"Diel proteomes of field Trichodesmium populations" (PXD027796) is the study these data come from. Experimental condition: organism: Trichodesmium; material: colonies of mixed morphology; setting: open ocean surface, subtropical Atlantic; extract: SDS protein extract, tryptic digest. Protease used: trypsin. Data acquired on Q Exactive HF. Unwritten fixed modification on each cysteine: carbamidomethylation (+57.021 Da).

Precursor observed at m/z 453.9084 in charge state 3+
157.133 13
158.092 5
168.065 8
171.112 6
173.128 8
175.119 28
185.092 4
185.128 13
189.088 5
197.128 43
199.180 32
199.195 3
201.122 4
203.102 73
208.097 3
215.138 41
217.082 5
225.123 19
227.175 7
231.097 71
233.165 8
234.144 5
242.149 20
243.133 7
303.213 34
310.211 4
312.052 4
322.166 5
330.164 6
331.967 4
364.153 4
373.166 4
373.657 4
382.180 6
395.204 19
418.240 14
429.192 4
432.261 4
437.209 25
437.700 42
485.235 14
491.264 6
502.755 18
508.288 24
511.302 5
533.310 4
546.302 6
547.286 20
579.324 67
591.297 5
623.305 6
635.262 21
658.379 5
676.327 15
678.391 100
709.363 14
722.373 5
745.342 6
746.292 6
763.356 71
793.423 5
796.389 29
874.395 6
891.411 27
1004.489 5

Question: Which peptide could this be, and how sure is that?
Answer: ELLLQSEEDRK
Estimated confidence: secure, 99%
Next best: n/a

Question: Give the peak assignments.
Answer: 303.213: y2, 418.240: y3, 547.286: y4, 676.327: y5, 763.356: y6, 382.180: y6^2+, 891.411: y7, 1004.489: y8, 502.755: y8^2+, 243.133: b2, 745.342: y6-H2O, 874.395: y7-NH3, 437.209: y7-H2O^2+, 437.700: y7-NH3^2+, 225.123: b2-H2O, 215.138: a2

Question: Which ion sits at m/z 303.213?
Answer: m/z 303.213 is due to y2, that is, the last 2 residues (RK), charge 1+.

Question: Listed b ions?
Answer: b2.

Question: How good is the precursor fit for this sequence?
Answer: Theory gives m/z 453.9087; the error is then -0.6 ppm.